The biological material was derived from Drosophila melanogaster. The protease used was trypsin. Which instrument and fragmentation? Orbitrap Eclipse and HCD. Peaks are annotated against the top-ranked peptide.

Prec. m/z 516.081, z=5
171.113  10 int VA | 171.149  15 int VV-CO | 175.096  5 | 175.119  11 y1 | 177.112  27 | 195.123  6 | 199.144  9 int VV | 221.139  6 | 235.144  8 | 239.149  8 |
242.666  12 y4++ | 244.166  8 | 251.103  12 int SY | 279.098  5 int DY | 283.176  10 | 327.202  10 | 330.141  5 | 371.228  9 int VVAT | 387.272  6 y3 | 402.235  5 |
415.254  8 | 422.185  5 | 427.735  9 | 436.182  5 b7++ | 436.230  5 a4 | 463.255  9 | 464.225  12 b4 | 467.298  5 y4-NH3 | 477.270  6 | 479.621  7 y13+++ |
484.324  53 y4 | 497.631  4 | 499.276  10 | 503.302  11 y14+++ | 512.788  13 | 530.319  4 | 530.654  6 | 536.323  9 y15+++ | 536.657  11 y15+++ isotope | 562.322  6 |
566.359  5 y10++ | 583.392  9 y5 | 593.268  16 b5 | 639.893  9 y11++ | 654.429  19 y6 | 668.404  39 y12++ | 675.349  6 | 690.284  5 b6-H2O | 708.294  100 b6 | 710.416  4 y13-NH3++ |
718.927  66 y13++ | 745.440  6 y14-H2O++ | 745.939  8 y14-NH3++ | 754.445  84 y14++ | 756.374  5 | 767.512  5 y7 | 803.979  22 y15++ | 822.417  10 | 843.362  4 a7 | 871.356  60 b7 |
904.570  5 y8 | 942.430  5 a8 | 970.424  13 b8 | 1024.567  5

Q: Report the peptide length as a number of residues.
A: Number of residues: 23.

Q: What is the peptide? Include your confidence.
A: GRSYEDYVVATGFARHLAVPLVR
Est. probability: 0.99
Competing matches: none

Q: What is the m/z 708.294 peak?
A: That peak, m/z 708.294, is b6: the first 6 residues (GRSYED), charge 1+.

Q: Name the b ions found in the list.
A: b4, b5, b6, b7 and b8.